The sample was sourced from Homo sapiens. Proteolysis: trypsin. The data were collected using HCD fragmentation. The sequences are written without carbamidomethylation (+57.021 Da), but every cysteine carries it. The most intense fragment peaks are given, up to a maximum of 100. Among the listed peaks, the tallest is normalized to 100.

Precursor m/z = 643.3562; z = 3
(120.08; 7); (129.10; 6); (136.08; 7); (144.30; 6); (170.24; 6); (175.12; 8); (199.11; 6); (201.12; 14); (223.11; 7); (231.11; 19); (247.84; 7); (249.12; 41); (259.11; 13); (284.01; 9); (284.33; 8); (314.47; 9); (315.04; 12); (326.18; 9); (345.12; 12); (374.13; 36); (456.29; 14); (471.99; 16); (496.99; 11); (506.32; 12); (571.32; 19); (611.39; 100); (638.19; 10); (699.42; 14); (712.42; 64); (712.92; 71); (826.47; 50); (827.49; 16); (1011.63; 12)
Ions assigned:
m/z 175.12: y1 +R
m/z 456.29: y4 +LPA
m/z 571.32: y5 +D
m/z 699.42: y6 +K
m/z 1011.63: y9 +ALK
m/z 506.32: y9(2+)
m/z 611.39: y11(2+) +PL
m/z 712.42: y13(2+) +SD
m/z 826.47: y15(2+) +DL
m/z 259.11: b2-H2O
m/z 374.13: b3-H2O
m/z 249.12: a2
m/z 201.12: int LS
m/z 120.08: imm F
m/z 712.92: y13(2+) M+1
Best hit: EFDLSDPLALKKDLPAR [99%]
Molecular formula: C87H142N22O27; Error: +2.7 ppm; Explained intensity: 73%; Protein's organism: Homo sapiens; Neutral mass: 1927.047 Da; Order not shown by the fragments: E1-F2, D3-L4, S5-D6, P7-L8, A9-K11, L14-A16